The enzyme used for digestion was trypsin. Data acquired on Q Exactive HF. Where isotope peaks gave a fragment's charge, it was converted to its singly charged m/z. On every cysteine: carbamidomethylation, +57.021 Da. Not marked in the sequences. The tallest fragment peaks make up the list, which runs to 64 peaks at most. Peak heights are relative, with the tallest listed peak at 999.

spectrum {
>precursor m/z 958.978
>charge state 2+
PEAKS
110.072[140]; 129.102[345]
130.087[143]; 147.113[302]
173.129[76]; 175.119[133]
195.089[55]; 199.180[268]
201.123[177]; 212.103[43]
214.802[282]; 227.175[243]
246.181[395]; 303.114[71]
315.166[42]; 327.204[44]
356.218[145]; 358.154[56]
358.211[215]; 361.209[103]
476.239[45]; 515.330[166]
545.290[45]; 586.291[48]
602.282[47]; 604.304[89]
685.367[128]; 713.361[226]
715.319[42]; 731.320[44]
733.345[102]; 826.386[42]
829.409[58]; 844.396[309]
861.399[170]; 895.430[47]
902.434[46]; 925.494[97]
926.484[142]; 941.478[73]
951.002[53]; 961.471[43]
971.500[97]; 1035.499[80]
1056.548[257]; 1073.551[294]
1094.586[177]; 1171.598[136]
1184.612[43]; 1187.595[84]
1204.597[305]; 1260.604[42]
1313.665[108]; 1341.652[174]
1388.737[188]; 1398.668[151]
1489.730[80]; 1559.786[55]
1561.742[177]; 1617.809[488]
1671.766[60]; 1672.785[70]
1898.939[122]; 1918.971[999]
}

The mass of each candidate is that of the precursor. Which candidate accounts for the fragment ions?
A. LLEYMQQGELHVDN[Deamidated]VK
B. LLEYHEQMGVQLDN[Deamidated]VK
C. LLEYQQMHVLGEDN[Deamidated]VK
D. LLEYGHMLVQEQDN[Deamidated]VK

D: LLEYGHMLVQEQDN[Deamidated]VK.

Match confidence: 99%
Matched peaks: 147.113 = y1, 246.181 = y2, 361.209 = y3, 476.239 = y4, 604.304 = y5, 733.345 = y6, 861.399 = y7, 1073.551 = y9, 1204.597 = y10, 1341.652 = y11, 1398.668 = y12, 1561.742 = y13, 902.434 = y15++, 227.175 = b2, 356.218 = b3, 713.361 = b6, 844.396 = b7, 1056.548 = b9, 1184.612 = b10, 1313.665 = b11, 1671.766 = b14, 129.102 = y1-H2O, 130.087 = y1-NH3, 586.291 = y5-H2O, 715.319 = y6-H2O, 1672.785 = y14-H2O, 826.386 = b7-H2O, 199.180 = a2, 685.367 = a6, 195.089 = GH internal, 358.154 = YGH internal, 110.072 = immonium H